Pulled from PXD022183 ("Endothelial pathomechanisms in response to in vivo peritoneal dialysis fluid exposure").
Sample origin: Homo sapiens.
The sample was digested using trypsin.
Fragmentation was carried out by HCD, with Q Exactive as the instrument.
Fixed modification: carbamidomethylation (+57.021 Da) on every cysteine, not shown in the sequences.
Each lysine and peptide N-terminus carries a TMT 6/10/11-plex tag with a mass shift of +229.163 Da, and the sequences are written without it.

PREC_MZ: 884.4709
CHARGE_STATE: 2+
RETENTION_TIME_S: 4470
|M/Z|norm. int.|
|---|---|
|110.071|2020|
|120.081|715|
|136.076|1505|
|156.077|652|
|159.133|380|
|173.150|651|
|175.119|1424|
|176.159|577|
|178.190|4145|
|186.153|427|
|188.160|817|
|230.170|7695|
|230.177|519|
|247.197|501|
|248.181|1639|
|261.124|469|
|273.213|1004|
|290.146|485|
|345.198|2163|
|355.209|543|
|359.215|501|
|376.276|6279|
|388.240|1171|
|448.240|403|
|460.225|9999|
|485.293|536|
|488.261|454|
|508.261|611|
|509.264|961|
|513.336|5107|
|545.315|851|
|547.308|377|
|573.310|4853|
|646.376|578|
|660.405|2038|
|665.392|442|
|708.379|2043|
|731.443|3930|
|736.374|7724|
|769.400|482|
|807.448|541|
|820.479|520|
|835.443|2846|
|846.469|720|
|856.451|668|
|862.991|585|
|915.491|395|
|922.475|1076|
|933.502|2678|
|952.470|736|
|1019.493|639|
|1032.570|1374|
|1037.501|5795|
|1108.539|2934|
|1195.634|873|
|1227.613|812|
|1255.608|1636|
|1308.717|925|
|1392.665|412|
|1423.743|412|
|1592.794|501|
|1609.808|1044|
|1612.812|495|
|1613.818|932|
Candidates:
1. DDLYVSDAFHK	99%
PTMs: only the fixed ones
Elemental formula: C75[13C]8H124N16[15N]2O24
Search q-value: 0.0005
Protein match: Antithrombin-III (SERPINC1, P01008)
Neutral mass: 1766.927 Da
Order taken from the database: none
Annotated peaks:
110.071 → H immonium
120.081 → F immonium
136.076 → Y immonium
230.170 → cleaved tag
345.198 → b_1
376.276 → y_1
460.225 → b_2
513.336 → y_2
545.315 → a_3
573.310 → b_3
660.405 → y_3
708.379 → a_4
731.443 → y_4
736.374 → b_4
807.448 → a_5
835.443 → b_5
846.469 → y_5
915.491 → y_6-H2O
922.475 → b_6
933.502 → y_6
1019.493 → b_7-H2O
1032.570 → y_7
1037.501 → b_7
1108.539 → b_8
1195.634 → y_8
1227.613 → a_9
1255.608 → b_9
1308.717 → y_9
1392.665 → b_10
1423.743 → y_10